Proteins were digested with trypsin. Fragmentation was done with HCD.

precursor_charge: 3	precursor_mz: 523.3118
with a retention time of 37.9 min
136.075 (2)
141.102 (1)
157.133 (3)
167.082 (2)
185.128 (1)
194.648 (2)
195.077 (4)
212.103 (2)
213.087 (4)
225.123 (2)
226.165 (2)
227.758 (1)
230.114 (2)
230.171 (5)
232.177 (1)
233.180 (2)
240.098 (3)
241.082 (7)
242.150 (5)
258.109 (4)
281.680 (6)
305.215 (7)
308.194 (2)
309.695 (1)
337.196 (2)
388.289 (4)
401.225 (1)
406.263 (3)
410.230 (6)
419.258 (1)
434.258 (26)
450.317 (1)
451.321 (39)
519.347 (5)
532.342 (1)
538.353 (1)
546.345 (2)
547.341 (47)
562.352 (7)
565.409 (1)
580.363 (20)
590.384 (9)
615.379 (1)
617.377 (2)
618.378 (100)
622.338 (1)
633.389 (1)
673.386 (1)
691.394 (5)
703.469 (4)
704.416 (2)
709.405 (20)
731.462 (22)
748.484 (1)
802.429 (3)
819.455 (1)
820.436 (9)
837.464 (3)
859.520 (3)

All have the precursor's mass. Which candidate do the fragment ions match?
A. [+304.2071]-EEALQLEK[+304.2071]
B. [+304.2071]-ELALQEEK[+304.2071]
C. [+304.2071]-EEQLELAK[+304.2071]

Answer: B ([+304.2071]-ELALQEEK[+304.2071]).

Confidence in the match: 0.99
Assignments: {"157.133": "internal-LA-CO", "185.128": "internal-LA", "226.165": "y1²⁺", "230.114": "internal-QE-CO", "240.098": "internal-QE-H2O", "242.150": "internal-LQ", "258.109": "internal-QE", "281.680": "y2-H2O²⁺", "305.215": "whole tag", "406.263": "a1", "410.230": "y4-H2O²⁺", "434.258": "b1", "451.321": "y1", "519.347": "a2", "547.341": "b2", "562.352": "y2-H2O", "580.363": "y2", "590.384": "a3", "618.378": "b3", "691.394": "y3-H2O", "703.469": "a4", "709.405": "y3", "731.462": "b4", "819.455": "y4-H2O", "820.436": "y4-NH3", "837.464": "y4", "859.520": "b5"}